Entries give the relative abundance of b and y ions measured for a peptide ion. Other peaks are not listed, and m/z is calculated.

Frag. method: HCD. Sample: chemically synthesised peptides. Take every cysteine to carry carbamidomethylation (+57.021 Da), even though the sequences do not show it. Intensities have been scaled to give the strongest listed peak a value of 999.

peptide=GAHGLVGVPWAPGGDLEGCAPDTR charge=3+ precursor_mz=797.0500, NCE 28
175.119 <70> [y1+]
276.167 <226> [y2+]
394.724 <134> [b9++]
436.230 <26> [b5+]
487.764 <43> [b10++]
488.246 <137> [y4+]
523.283 <65> [b11++]
535.299 <73> [b6+]
559.283 <85> [y5+]
592.320 <82> [b7+]
672.796 <999> [y13++]
691.389 <576> [b8+]
708.315 <132> [y14++]
719.314 <57> [y6+]
776.336 <216> [y7+]
849.881 <99> [y16++]
905.378 <153> [y8+]
974.521 <86> [b10+]
1018.462 <66> [y9+]
1045.558 <380> [b11+]
1190.511 <33> [y11+]
1247.532 <75> [y12+]
1344.585 <372> [y13+]
1415.622 <48> [y14+]

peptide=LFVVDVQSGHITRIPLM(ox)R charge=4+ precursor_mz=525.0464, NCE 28
175.119 <61> [y1+]
261.160 <649> [b2+]
360.228 <98> [b3+]
451.766 <228> [y7++]
475.598 <50> [y12+++]
508.621 <248> [y13+++]
532.291 <56> [y4+]
546.963 <375> [y14+++]
574.324 <71> [b5+]
579.986 <778> [y15+++]
613.009 <999> [y16+++]
648.864 <298> [y11++]
662.031 <170> [y17+++]
712.893 <477> [y12++]
762.427 <261> [y13++]
819.941 <923> [y14++]
869.475 <311> [y15++]

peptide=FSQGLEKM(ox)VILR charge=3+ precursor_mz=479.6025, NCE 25
175.119 <25> [y1+]
201.147 <4> [y3++]
235.108 <183> [b2+]
288.203 <54> [y2+]
324.199 <30> [y5++]
363.166 <17> [b3+]
388.247 <49> [y6++]
395.708 <4> [b7++]
401.287 <116> [y3+]
420.188 <16> [b4+]
452.768 <55> [y7++]
469.226 <31> [b8++]
500.355 <93> [y4+]
509.310 <49> [y8++]
518.760 <5> [b9++]
533.272 <7> [b5+]
537.821 <584> [y9++]
575.302 <7> [b10++]
601.850 <544> [y10++]
645.366 <999> [y11++]
647.391 <47> [y5+]
662.314 <16> [b6+]
775.486 <16> [y6+]
790.409 <26> [b7+]
904.528 <17> [y7+]
937.445 <5> [b8+]
1074.634 <6> [y9+]

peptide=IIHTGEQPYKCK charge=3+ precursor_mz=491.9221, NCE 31
147.113 <58> [y1+]
227.175 <109> [b2+]
307.143 <458> [y2+]
326.177 <52> [b6++]
348.181 <430> [y5++]
364.234 <256> [b3+]
390.206 <62> [b7++]
412.210 <10> [y6++]
435.238 <253> [y3+]
465.282 <60> [b4+]
476.731 <24> [y7++]
505.242 <127> [y8++]
520.264 <12> [b9++]
522.303 <28> [b5+]
555.766 <539> [y9++]
598.302 <229> [y4+]
624.296 <999> [y10++]
651.346 <245> [b6+]
664.327 <14> [b11++]
680.838 <116> [y11++]
695.354 <926> [y5+]
779.405 <140> [b7+]
823.413 <17> [y6+]
952.456 <19> [y7+]
1009.477 <129> [y8+]
1110.525 <127> [y9+]

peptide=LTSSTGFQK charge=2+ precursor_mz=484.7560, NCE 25
147.113 <44> [y1+]
215.139 <436> [b2+]
240.134 <16> [y4++]
275.171 <18> [y2+]
377.690 <19> [y7++]
389.203 <8> [b4+]
422.240 <13> [y3+]
428.214 <44> [y8++]
479.261 <76> [y4+]
580.309 <82> [y5+]
667.341 <138> [y6+]
754.373 <999> [y7+]
822.399 <13> [b8+]
855.421 <297> [y8+]

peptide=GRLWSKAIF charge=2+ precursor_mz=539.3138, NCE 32
166.086 <336> [y1+]
214.130 <68> [b2+]
279.170 <270> [y2+]
327.214 <57> [b3+]
364.714 <115> [b6++]
400.232 <999> [b7++]
456.774 <617> [b8++]
513.293 <223> [b4+]
600.325 <270> [b5+]
728.420 <616> [b6+]
799.457 <890> [b7+]
912.541 <96> [b8+]

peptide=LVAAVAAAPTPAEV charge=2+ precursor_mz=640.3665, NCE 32
118.086 <135> [y1+]
213.160 <384> [b2+]
247.129 <161> [y2+]
284.197 <345> [b3+]
318.166 <56> [y3+]
355.234 <462> [b4+]
415.219 <999> [y4+]
454.302 <163> [b5+]
516.266 <60> [y5+]
525.340 <240> [b6+]
596.377 <268> [b7+]
613.319 <294> [y6+]
667.414 <261> [b8+]
684.356 <218> [y7+]
865.514 <56> [b10+]